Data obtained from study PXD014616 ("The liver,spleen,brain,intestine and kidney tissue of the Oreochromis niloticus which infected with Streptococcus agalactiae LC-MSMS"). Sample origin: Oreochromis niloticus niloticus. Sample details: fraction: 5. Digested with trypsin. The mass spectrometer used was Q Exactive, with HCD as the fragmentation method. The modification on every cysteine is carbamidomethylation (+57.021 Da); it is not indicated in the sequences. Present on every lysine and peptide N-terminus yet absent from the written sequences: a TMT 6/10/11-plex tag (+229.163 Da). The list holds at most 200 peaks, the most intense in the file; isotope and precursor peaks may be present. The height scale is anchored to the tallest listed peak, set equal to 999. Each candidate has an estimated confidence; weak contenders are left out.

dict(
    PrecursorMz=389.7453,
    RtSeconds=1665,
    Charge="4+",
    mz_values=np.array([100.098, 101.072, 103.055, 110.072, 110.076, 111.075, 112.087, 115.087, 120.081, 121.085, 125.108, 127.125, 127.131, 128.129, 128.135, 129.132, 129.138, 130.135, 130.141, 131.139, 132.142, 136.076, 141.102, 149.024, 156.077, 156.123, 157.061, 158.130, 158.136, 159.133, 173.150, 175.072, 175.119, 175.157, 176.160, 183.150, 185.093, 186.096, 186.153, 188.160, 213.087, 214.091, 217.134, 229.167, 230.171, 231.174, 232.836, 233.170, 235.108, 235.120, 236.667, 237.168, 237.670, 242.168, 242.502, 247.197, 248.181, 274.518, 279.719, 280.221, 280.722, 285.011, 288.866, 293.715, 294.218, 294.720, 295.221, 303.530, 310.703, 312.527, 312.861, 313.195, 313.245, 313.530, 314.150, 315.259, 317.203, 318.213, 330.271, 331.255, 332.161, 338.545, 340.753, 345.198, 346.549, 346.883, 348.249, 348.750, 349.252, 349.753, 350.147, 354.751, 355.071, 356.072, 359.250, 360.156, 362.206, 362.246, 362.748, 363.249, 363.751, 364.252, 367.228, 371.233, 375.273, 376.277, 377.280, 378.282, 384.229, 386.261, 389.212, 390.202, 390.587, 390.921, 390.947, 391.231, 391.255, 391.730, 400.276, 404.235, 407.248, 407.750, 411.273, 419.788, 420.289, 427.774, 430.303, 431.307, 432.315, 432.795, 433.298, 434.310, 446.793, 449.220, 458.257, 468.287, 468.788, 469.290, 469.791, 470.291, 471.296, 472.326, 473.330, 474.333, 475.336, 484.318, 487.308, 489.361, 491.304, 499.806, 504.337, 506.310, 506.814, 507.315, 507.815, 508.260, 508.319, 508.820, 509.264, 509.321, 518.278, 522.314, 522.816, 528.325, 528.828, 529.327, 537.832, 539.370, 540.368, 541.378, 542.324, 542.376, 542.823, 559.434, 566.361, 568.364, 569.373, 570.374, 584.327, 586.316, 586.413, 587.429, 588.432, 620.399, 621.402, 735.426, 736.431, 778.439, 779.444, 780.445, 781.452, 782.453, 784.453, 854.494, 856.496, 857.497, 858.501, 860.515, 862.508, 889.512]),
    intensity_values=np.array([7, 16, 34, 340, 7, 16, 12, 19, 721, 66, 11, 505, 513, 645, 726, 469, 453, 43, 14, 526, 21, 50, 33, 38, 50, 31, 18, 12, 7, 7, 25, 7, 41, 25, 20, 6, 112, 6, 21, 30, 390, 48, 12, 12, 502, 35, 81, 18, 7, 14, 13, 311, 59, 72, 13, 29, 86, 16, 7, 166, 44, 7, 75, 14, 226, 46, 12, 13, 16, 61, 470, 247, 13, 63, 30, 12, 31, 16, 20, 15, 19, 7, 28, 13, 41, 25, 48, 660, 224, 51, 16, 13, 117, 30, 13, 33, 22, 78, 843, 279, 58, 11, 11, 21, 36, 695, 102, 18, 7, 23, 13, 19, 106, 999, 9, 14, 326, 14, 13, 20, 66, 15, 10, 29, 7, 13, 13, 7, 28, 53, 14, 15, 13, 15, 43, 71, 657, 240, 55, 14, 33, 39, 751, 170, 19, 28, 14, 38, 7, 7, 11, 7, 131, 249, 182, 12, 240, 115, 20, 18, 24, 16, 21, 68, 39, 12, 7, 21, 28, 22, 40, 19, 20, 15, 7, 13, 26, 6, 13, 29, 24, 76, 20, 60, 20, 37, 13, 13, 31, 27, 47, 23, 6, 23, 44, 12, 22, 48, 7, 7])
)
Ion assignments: b2++ at 362.75, y2 at 473.33, reporter at 128.14, immonium F at 120.08, y1 at 376.28, b4++ at 468.79, reporter at 128.13, reporter at 131.14, reporter at 127.13, reporter at 127.13, whole tag at 230.17, b4+++ at 312.86, reporter at 129.13, reporter at 129.14, internal-PD at 213.09, immonium H at 110.07, y2++ at 237.17, b2++ iso1 at 363.25, b4+++ iso1 at 313.20, b4++ iso1 at 469.29, b1++ at 294.22, y2 iso1 at 474.33, internal-PD-CO at 185.09, y1 iso1 at 377.28, b1 at 587.43, b2+++ at 242.17, immonium F iso1 at 121.09, b4+++ iso2 at 313.53, y3 at 620.40, y2++ iso1 at 237.67, b2++ iso2 at 363.75, b4++ iso2 at 469.79, internal-PD iso1 at 214.09, b1++ iso1 at 294.72, reporter at 130.14, b5++ at 542.32, y4 at 735.43, whole tag iso1 at 231.17, internal-PDF at 360.16, reporter iso1 at 132.14, b5++ iso1 at 542.82, b1 iso1 at 588.43, y3 iso1 at 621.40, y2 iso2 at 475.34, y1 iso2 at 378.28, immonium H iso1 at 111.08, y3++ at 310.70, b3+++ at 274.52, internal-HPD at 350.15, a1 at 559.43, reporter at 130.14, internal-HP at 235.12, b4++ iso3 at 470.29, y4 iso1 at 736.43, y1-NH3 at 359.25, b2+++ iso1 at 242.50, b1++ iso2 at 295.22, b2++ iso3 at 364.25, b3++ at 411.27, internal-PD-CO iso1 at 186.10
Sequences that fit:
  KHPDFPK	99%
Modifications: only the fixed ones | Formula: C65[13C]12H121N14[15N]3O16 | Precursor mass error: +1.9 ppm | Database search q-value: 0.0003 | Species: Oreochromis niloticus